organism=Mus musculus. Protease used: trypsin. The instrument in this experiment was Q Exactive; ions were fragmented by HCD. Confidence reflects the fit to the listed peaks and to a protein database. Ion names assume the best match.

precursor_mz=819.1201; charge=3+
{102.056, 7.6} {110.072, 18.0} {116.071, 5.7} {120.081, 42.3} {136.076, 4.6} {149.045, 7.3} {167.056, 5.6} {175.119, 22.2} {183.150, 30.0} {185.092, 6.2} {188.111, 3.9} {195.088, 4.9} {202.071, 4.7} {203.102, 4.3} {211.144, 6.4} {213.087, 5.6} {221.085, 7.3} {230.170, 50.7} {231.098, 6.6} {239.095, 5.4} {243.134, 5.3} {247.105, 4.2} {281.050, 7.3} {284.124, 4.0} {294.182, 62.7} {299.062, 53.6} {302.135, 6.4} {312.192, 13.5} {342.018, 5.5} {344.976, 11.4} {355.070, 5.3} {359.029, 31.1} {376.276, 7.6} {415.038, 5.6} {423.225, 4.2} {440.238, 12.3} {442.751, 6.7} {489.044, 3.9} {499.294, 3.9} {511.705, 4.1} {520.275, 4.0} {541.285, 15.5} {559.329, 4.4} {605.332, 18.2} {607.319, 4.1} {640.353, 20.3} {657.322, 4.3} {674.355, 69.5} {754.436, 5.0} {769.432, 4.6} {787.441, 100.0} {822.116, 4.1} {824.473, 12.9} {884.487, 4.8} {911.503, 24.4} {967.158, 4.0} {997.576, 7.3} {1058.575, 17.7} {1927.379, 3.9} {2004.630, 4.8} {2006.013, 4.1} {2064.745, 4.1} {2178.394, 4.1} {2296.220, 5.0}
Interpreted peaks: {"y1 +R": 175.119, "y4 +GHA": 440.238, "y5 +T": 541.285, "y6 +V": 640.353, "y8 +AL": 824.473, "y9 +S": 911.503, "y10 +F": 1058.575, "b2 +(tmt)-TK(succ)": 559.329, "b3 +D": 674.355, "b4 +L": 787.441, "b5 +P": 884.487, "b5 2+": 442.751, "b6 +I": 997.576, "b6 2+": 499.294, "b4-H2O": 769.432, "b8-H2O 2+": 605.332, "LP-CO internal": 183.150, "GH internal": 195.088, "TE-CO internal": 203.102, "LP internal": 211.144, "TE-H2O internal": 213.087, "TE internal": 231.098, "TEA-H2O internal": 284.124, "PIT-H2O internal": 294.182, "TEA internal": 302.135, "PIT internal": 312.192, "imm E": 102.056, "imm H": 110.072, "imm F": 120.081, "tag ion": 230.170}
Interpretation: (tmt)-TK(succ)DLPITEAVFSALVTGHAR - 90%
Modifications: a TMT 6/10/11-plex tag on the N-terminus and succinylation on K2 | Theoretical neutral mass: 2454.3321 Da | Intensity explained: 71% | Protein: Leucine-rich PPR motif-containing protein, mitochondrial (Lrpprc, Q6PB66) | Species: Mus musculus | Neutral mass: 2454.338 Da